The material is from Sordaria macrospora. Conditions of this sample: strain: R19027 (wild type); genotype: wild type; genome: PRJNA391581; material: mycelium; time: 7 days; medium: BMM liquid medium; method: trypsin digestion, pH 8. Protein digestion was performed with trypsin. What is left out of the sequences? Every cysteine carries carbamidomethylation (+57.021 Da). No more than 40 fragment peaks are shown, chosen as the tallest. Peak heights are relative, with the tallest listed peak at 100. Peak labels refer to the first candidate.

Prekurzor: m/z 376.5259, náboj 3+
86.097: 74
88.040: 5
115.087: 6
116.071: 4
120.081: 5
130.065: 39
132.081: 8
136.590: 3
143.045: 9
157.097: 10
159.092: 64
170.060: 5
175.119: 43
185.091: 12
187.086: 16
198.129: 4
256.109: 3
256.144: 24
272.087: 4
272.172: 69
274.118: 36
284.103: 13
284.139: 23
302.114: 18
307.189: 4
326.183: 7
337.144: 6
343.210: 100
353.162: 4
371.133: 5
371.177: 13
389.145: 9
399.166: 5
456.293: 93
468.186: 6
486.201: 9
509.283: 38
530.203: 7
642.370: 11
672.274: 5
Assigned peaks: 175.12 [y1 +R], 272.17 [y2 +P], 136.59 [y2²⁺], 343.21 [y3 +A], 456.29 [y4 +L], 642.37 [y5 +W], 302.11 [b2 +DW], 389.15 [b3 +S], 486.20 [b4 +P], 672.27 [b5 +W], 326.18 [y3-NH3], 284.10 [b2-H2O], 371.13 [b3-H2O], 468.19 [b4-H2O], 88.04 [a1], 274.12 [a2], 157.10 [int(SP-CO)], 185.09 [int(SP)], 256.14 [int(PW-CO)], 284.14 [int(PW)], 86.10 [L/I immonium], 159.09 [W immonium]
Suggested sequence: DWSPWLAPR (prob. 0.99)
Intensity explained: 78%; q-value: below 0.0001; Protein match: Alpha-galactosidase (SMACR_05810, A0A8S8ZLT1); Species: Sordaria macrospora